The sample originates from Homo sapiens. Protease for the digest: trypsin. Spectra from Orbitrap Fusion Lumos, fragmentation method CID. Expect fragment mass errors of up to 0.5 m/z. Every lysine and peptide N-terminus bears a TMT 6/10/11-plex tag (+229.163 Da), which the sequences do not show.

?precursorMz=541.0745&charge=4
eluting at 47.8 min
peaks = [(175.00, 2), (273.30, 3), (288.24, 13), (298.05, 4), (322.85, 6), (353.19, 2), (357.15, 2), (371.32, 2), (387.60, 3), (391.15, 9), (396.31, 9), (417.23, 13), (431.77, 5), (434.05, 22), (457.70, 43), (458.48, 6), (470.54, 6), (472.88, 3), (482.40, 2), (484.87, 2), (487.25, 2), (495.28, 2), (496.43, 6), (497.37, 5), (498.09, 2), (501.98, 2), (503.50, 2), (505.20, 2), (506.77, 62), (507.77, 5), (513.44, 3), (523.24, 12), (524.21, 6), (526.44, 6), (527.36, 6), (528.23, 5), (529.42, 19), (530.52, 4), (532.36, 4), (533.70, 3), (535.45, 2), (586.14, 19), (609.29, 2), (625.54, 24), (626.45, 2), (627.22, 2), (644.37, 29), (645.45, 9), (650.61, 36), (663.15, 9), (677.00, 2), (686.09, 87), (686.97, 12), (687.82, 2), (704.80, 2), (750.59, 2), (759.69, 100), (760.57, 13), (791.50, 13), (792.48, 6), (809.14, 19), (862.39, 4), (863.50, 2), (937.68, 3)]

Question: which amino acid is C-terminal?
R = arginine.

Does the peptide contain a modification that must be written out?
No, none.

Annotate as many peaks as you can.
288.24 y2 +LR, 417.23 y3 +E, 644.37 y5 +VQ, 322.85 y5++, 791.50 y6 +F, 396.31 y6++, 862.39 y7 +A, 431.77 y7++, 496.43 y8++ +E, 609.29 y10++ +II, 472.88 b4++, 529.42 b5++ +I, 586.14 b6++ +I, 650.61 b7++ +E, 686.09 b8++ +A, 759.69 b9++ +F, 809.14 b10++ +V, 937.68 b12++ +QE, 645.45 y5 isotope, 792.48 y6 isotope, 863.50 y7 isotope

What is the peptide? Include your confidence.
VKEEIIEAFVQELR (99%)